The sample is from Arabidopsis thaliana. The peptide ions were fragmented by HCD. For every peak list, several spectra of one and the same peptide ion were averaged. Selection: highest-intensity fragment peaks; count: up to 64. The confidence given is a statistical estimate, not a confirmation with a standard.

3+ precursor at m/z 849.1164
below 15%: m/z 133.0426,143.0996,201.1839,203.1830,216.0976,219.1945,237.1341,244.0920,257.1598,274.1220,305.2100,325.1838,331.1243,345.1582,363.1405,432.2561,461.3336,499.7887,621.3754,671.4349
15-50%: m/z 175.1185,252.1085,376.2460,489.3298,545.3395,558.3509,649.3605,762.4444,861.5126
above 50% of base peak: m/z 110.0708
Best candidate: (itraq8)-AIC(cam)IVHNETATGVTNDISAVR
Certainty: 0.90
Mods: an iTRAQ 8-plex tag on the N-terminus and carbamidomethylation on C3; Chemical formula: C100[13C]7H181N32[15N]O36S; Calculated mass: 2544.3273 Da; Intensity explained: 85%; Bonds covered: 9 of 20
Fragment annotation:
110.0708: immonium H
133.0426: immonium C(cam)
175.1185: y1
216.0976: int(TN)
237.1341: int(VH)
244.0920: int(NE)
252.1085: int(HN)
257.1598: y2-NH3
274.1220: int(IC(cam))
305.2100: intact tag
331.1243: int(TND)
376.2460: b1
432.2561: y4
461.3336: a2
489.3298: b2
499.7887: b6(2+)
545.3395: y5
621.3754: a3
649.3605: b3
762.4444: b4
861.5126: b5